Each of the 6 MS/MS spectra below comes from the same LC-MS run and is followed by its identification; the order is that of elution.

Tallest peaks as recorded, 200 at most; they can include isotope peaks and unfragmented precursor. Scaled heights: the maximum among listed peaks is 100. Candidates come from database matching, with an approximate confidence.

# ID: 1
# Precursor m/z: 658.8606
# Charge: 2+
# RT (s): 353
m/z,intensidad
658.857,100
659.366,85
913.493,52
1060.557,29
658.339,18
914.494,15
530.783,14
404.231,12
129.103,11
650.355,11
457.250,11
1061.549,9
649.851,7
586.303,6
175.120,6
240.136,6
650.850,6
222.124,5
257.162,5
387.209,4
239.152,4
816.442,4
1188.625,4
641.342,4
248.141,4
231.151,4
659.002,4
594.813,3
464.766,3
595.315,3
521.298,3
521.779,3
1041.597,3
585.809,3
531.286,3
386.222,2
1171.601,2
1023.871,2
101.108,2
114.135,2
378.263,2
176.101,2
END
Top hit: KQFPSGGSPQKR
Posterior probability: 0.90
Chemical formula: C57H93N19O17; Calculated mass: 1315.6997 Da; Mass error: +5.3 ppm; Matched intensity: 65%; Protein match: Small ribosomal subunit protein uS12 (rpsL, A0A8S0XAM9); Residues: 34-45; Precursor neutral mass: 1315.707 Da
Peaks accounted for: [(101.108, "a1"), (175.120, "y1"), (239.152, "b2-H2O"), (240.136, "b2-NH3"), (257.162, "b2"), (386.222, "b3-H2O"), (387.209, "b3-NH3"), (404.231, "b3"), (457.250, "y9 2+"), (521.779, "y10-H2O 2+"), (530.783, "y10 2+"), (531.286, "y10 2+ isotope"), (585.809, "y11-H2O 2+"), (586.303, "y11-NH3 2+"), (594.813, "y11 2+"), (595.315, "y11 2+ isotope"), (649.851, "precursor-H2O 2+"), (650.355, "precursor-NH3 2+"), (658.857, "precursor 2+"), (816.442, "y8"), (913.493, "y9"), (914.494, "y9 isotope"), (1060.557, "y10"), (1171.601, "y11-NH3"), (1188.625, "y11")]

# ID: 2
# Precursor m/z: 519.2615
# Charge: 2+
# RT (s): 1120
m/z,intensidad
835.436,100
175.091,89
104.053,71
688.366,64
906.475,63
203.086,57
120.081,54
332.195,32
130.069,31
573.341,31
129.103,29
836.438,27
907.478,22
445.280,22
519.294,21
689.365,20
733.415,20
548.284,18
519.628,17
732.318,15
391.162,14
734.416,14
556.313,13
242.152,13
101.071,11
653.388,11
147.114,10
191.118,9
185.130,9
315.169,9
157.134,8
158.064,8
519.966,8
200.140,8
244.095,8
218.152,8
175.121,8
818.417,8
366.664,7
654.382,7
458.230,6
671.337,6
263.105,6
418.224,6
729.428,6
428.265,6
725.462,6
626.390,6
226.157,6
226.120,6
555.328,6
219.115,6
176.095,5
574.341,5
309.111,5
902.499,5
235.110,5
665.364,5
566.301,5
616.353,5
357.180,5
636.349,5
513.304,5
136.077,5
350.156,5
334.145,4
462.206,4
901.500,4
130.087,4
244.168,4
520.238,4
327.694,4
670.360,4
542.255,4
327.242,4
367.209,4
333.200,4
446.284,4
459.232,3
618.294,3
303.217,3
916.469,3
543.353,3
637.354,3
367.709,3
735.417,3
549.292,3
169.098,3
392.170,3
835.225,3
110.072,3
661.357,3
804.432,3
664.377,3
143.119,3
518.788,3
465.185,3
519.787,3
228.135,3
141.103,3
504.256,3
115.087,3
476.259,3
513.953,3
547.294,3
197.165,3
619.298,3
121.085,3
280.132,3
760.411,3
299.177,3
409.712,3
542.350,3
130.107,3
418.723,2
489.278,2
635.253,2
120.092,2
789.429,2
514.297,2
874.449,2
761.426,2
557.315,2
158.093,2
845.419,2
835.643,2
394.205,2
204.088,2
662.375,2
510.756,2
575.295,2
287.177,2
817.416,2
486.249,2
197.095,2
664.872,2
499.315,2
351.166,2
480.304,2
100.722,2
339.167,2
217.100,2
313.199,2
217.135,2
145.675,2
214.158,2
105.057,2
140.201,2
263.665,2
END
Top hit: MAFDQINAK
Posterior probability: 0.99
Chemical formula: C45H72N12O14S; Calculated mass: 1036.5012 Da; Mass error: +7.0 ppm; Matched intensity: 65%; Protein match: Extracellular ligand-binding receptor (DEACI_0435, A0A8S0XAH4); Residues: 61-69; Precursor neutral mass: 1036.508 Da
Peaks accounted for: [(101.071, "imm. Q"), (104.053, "imm. M"), (105.057, "imm. M isotope"), (120.081, "imm. F"), (121.085, "imm. F isotope"), (129.103, "y1-H2O"), (130.087, "y1-NH3"), (130.107, "y1-H2O isotope"), (147.114, "y1"), (175.091, "a2"), (176.095, "a2 isotope"), (191.118, "internal AF-CO"), (200.140, "y2-H2O"), (203.086, "b2"), (204.088, "b2 isotope"), (214.158, "internal QI-CO"), (218.152, "y2"), (219.115, "internal AF"), (228.135, "internal IN"), (235.110, "internal FD-CO"), (242.152, "internal QI"), (244.095, "internal DQ"), (263.105, "internal FD"), (287.177, "y5 2+"), (315.169, "y3-NH3"), (332.195, "y3"), (333.200, "y3 isotope"), (334.145, "internal AFD"), (350.156, "b3"), (357.180, "internal DQI"), (391.162, "internal FDQ"), (409.712, "y7-NH3 2+"), (418.224, "y7 2+"), (418.723, "y7 2+ isotope"), (445.280, "y4"), (446.284, "y4 isotope"), (465.185, "b4"), (556.313, "y5-NH3"), (557.315, "y5-NH3 isotope"), (573.341, "y5"), (574.341, "y5 isotope"), (670.360, "y6-H2O"), (671.337, "y6-NH3"), (688.366, "y6"), (689.365, "y6 isotope"), (818.417, "y7-NH3"), (835.436, "y7"), (836.438, "y7 isotope"), (906.475, "y8"), (907.478, "y8 isotope")]

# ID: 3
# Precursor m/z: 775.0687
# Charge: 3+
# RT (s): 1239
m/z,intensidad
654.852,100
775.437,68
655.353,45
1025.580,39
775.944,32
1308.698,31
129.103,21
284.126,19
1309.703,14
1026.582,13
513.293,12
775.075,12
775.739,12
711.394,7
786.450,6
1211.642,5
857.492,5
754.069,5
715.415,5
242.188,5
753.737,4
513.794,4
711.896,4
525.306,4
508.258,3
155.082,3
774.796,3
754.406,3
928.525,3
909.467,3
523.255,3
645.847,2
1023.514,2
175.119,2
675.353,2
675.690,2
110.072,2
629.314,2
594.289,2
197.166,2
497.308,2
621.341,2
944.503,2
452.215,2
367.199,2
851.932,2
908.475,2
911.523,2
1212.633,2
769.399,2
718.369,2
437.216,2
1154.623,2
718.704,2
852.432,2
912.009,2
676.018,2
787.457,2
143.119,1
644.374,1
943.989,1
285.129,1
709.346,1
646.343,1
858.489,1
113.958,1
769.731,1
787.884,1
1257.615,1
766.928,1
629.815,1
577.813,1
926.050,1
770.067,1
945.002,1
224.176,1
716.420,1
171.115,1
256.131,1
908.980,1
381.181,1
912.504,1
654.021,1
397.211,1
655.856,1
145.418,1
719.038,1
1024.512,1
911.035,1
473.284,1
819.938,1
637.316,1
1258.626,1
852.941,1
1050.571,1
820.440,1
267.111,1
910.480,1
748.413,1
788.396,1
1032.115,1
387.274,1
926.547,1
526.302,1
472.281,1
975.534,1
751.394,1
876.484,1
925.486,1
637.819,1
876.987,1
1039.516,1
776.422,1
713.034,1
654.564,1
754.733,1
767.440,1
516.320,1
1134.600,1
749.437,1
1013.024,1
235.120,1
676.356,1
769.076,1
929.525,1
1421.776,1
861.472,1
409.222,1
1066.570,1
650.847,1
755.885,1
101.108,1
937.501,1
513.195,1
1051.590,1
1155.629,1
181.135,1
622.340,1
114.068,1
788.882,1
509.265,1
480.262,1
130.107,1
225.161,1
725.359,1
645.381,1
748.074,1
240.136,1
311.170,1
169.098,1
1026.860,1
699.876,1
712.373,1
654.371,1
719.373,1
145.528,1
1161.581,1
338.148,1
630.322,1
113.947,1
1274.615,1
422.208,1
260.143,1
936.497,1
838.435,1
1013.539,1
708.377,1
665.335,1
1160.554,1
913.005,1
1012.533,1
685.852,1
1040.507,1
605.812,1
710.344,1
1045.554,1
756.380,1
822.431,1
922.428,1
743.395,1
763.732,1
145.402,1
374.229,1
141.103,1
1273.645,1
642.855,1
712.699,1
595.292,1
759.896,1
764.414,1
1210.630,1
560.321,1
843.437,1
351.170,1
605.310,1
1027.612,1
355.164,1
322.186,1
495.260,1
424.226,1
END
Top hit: AVEHAIKGM(+15.99)LPHNSLGAQMFR
Posterior probability: 0.90
Chemical formula: C101H163N31O28S2; Calculated mass: 2322.1725 Da; Mass error: +5.1 ppm; Matched intensity: 12%; Protein match: Large ribosomal subunit protein uL13 (rplM, A0A8S0XVB5); Residues: 100-120; Precursor neutral mass: 2322.184 Da
Peaks accounted for: [(101.108, "imm. K"), (110.072, "imm. H"), (143.119, "a2"), (171.115, "b2"), (175.119, "y1"), (311.170, "b6 2+"), (322.186, "y2"), (409.222, "a4"), (437.216, "b4"), (480.262, "a5"), (508.258, "b5"), (509.265, "b5 isotope"), (621.341, "b6"), (622.340, "b6 isotope"), (629.314, "y11 2+"), (629.815, "y11 2+ isotope"), (630.322, "y11 2+ 2nd isotope"), (650.847, "b12 2+"), (675.353, "y18 3+"), (675.690, "y18 3+ isotope"), (685.852, "y12 2+"), (709.346, "y6"), (710.344, "y6 isotope"), (718.369, "y19 3+"), (718.704, "y19 3+ isotope"), (719.038, "y19 3+ 2nd isotope"), (719.373, "y19 3+ 3rd isotope"), (749.437, "b7"), (751.394, "b14 2+"), (753.737, "precursor-CH4SO 3+"), (754.069, "precursor-CH4SO 3+ isotope"), (754.406, "precursor-CH4SO 3+ 2nd isotope"), (754.733, "precursor-CH4SO 3+ 3rd isotope"), (755.885, "y14-CH4SO 2+"), (756.380, "y14-CH4SO 2+ isotope"), (769.076, "precursor-H2O 3+"), (769.399, "precursor-NH3 3+"), (769.731, "precursor-NH3 3+ isotope"), (770.067, "precursor-NH3 3+ 2nd isotope"), (787.884, "y14 2+"), (819.938, "y15-CH4SO 2+"), (820.440, "y15-CH4SO 2+ isotope"), (822.431, "y7"), (851.932, "y15 2+"), (852.432, "y15 2+ isotope"), (852.941, "y15 2+ 2nd isotope"), (908.475, "y16 2+"), (908.980, "y16 2+ isotope"), (909.467, "y8"), (943.989, "y17 2+"), (1012.533, "y18 2+"), (1023.514, "y9"), (1024.512, "y9 isotope"), (1066.570, "b10"), (1160.554, "y10"), (1257.615, "y11"), (1258.626, "y11 isotope")]
Probably mixed in: KIPGEPAAAAQELVR (2+, m/z 775.44): b2 242.188, y3 387.274, y4 516.320, b5 525.306, y5 644.374, y6 715.415, y7 786.450, y8 857.492, y9 928.525, y10 1025.580, y11 1154.623, y12 1211.642, y13 1308.698, y14 1421.776

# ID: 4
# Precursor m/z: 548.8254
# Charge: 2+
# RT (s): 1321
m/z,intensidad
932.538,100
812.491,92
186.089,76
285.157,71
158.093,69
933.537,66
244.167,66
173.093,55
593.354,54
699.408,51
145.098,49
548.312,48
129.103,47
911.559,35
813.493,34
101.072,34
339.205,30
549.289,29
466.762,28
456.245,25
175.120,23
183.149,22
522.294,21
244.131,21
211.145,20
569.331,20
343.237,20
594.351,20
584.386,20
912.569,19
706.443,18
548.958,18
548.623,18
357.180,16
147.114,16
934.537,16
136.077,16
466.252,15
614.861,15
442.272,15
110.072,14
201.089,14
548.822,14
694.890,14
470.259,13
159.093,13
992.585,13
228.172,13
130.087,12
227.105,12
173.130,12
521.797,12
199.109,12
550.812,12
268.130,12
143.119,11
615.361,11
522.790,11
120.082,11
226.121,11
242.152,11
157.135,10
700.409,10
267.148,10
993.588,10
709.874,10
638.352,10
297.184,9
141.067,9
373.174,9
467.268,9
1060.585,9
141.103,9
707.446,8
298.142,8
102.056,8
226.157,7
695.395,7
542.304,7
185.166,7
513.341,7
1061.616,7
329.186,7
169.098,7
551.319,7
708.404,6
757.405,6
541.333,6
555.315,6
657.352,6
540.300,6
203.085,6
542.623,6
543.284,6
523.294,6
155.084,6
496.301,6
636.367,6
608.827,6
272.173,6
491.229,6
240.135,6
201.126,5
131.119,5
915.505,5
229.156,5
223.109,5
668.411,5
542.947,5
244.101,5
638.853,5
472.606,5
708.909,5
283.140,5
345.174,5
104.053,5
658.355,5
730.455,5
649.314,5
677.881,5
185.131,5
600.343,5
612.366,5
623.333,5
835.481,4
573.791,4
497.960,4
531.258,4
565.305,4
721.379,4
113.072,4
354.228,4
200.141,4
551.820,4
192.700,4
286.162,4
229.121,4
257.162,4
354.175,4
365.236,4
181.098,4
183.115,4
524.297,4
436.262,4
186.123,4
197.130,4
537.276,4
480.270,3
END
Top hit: NAVLDAGIVPK
Posterior probability: 0.99
Chemical formula: C49H85N13O15; Calculated mass: 1095.6288 Da; Mass error: +6.8 ppm; Matched intensity: 33%; Protein match: Uncharacterized protein (DEACI_0572, A0A8S0VVP9); Residues: 64-74; Precursor neutral mass: 1095.636 Da
Peaks accounted for: [(129.103, "y1-H2O"), (130.087, "y1-NH3"), (147.114, "y1"), (158.093, "a2"), (186.089, "b2"), (226.157, "y2-H2O"), (242.152, "internal AGI"), (244.167, "y2"), (257.162, "a3"), (267.148, "b3-H2O"), (268.130, "b3-NH3"), (285.157, "b3"), (286.162, "b3 isotope"), (343.237, "y3"), (357.180, "internal LDAG"), (513.341, "y5"), (548.822, "precursor 2+"), (584.386, "y6"), (699.408, "y7"), (700.409, "y7 isotope"), (812.491, "y8"), (813.493, "y8 isotope"), (835.481, "b9-H2O"), (911.559, "y9"), (912.569, "y9 isotope")]
Probably mixed in: TAAEPLQPELPAHLR (3+, m/z 548.31): b2 173.093, y1 175.120, b3 244.131, b4 373.174, y4 496.301, y5 593.354, y6 706.443, y8 932.538

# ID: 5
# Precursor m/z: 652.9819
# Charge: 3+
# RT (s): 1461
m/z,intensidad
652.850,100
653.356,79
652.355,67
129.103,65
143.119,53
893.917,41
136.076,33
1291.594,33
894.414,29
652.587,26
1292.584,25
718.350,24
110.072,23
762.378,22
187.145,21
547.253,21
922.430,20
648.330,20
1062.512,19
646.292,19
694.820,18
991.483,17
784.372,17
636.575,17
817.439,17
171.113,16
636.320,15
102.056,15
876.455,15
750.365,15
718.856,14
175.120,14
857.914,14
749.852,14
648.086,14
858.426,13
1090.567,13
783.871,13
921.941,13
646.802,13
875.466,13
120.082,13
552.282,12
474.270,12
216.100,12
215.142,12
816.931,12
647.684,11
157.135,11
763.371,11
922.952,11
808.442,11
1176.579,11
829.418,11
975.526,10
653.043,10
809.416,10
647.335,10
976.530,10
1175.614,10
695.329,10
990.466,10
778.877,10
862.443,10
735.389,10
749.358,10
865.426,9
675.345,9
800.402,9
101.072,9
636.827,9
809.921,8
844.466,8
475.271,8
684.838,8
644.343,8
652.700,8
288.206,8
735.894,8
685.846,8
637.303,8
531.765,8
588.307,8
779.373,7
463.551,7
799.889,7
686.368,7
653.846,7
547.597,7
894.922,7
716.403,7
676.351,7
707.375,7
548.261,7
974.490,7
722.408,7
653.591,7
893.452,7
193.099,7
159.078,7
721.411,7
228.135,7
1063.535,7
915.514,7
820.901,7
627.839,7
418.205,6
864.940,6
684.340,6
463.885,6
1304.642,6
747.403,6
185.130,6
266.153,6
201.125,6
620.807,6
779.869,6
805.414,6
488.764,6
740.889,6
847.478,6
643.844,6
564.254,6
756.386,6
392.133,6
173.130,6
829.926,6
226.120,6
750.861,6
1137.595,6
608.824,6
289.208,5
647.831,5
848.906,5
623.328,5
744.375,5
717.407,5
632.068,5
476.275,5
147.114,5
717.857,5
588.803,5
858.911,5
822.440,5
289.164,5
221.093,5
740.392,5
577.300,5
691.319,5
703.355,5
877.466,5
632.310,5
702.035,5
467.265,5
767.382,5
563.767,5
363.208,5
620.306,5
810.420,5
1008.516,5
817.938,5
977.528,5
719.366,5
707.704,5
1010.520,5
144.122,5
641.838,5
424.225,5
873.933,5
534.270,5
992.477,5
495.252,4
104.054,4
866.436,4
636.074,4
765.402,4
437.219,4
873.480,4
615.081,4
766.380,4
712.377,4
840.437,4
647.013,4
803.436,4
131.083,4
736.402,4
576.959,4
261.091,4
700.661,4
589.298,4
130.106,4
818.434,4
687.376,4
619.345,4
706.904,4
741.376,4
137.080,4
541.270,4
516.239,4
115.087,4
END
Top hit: AVGYMMELADEQTSRQK
Posterior probability: 0.99
Chemical formula: C81H133N23O29S2; Calculated mass: 1955.9081 Da; Mass error: +8.1 ppm; Matched intensity: 23%; Protein match: Lactose synthase/undecaprenyldiphospho-muramoylpentapeptide beta-N-acetylglucosaminyltransferase (DEACI_0080, A0A8S0W1K8); Residues: 365-381; Precursor neutral mass: 1955.924 Da
Peaks accounted for: [(101.072, "imm. Q"), (102.056, "imm. E"), (104.054, "imm. M"), (129.103, "y1-H2O"), (130.106, "y1-H2O isotope"), (136.076, "imm. Y"), (137.080, "imm. Y isotope"), (143.119, "a2"), (144.122, "a2 isotope"), (147.114, "y1"), (171.113, "b2"), (228.135, "b3"), (392.133, "internal MME"), (531.765, "y9 2+"), (588.307, "y10 2+"), (588.803, "y10 2+ isotope"), (619.345, "y5"), (718.350, "y12 2+"), (718.856, "y12 2+ isotope"), (747.403, "y6"), (783.871, "y13 2+"), (784.372, "y13 2+ isotope"), (876.455, "y7"), (877.466, "y7 isotope"), (893.917, "y15 2+"), (894.414, "y15 2+ isotope"), (894.922, "y15 2+ 2nd isotope"), (991.483, "y8"), (1062.512, "y9"), (1175.614, "y10"), (1304.642, "y11")]
Probably mixed in: TGSIKPHTKFSGEVYVLSKEEGGR (4+, m/z 652.36): b2 159.078, y1 175.120, y3 289.164, y4 418.205, y6 675.345, y7 762.378, y8 875.466, y10 1137.595

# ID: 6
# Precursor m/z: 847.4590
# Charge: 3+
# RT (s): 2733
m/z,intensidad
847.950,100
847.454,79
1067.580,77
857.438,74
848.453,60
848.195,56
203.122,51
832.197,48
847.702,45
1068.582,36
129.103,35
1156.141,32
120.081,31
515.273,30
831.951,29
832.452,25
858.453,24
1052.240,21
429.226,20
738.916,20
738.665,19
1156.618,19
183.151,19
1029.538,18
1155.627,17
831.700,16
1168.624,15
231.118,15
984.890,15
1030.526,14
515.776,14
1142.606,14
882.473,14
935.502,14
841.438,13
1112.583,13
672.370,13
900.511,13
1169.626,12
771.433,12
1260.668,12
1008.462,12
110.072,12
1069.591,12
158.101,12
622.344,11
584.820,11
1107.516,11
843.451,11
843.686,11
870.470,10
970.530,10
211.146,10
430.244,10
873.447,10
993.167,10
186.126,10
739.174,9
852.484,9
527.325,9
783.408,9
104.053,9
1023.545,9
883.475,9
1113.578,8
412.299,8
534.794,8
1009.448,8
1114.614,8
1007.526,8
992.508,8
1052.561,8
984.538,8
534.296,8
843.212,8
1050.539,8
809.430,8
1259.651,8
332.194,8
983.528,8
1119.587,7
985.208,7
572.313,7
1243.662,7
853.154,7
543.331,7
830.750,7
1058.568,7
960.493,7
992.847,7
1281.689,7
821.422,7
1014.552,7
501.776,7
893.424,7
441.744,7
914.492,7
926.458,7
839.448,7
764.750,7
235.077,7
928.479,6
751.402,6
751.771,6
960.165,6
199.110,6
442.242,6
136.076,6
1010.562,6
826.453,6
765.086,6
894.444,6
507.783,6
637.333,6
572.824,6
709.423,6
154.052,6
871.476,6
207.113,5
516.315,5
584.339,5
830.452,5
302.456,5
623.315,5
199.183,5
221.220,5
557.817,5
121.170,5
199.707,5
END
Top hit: MVPDVRTALEFLTPLPDEALGQK
Posterior probability: 0.90
Chemical formula: C114H186N28O35S; Calculated mass: 2539.3356 Da; Mass error: +7.7 ppm; Matched intensity: 34%; Protein match: Uncharacterized protein (DEACI_2483, A0A8S0WPB7); Residues: 156-178; Precursor neutral mass: 2539.355 Da
Peaks accounted for: [(104.053, "imm. M"), (120.081, "imm. F"), (129.103, "y1-H2O"), (203.122, "a2"), (231.118, "b2"), (332.194, "y3"), (429.226, "y8 2+"), (516.315, "y5"), (534.296, "y10 2+"), (534.794, "y10 2+ isotope"), (584.820, "y11 2+"), (841.438, "precursor-H2O 3+"), (847.454, "precursor 3+"), (857.438, "y8"), (870.470, "b8"), (871.476, "b8 isotope"), (882.473, "b16-NH3 2+"), (970.530, "y9"), (983.528, "b9"), (984.538, "b9 isotope"), (1050.539, "y10-NH3"), (1067.580, "y10"), (1068.582, "y10 isotope"), (1069.591, "y10 2nd isotope"), (1112.583, "b10"), (1113.578, "b10 isotope"), (1155.627, "y21 2+"), (1168.624, "y11"), (1169.626, "y11 isotope"), (1259.651, "b11"), (1281.689, "y12")]

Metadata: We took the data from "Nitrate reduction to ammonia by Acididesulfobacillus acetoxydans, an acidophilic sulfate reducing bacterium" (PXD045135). Organism of origin: Acididesulfobacillus acetoxydans. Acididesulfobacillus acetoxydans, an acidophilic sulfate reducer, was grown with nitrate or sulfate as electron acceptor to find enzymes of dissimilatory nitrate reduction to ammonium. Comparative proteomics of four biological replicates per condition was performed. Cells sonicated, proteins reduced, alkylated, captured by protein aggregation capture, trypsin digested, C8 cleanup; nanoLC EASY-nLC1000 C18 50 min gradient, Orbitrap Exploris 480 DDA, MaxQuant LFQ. Sample details: strain: DSM 29876; material: cells; medium: anoxic basal medium with glycerol and yeast extract; time: mid-exponential phase; treatment: sulfate as electron acceptor (20 mM sulfate). For digestion, trypsin was used. For these measurements the instrument was Orbitrap Exploris 480 and fragmentation was done by HCD.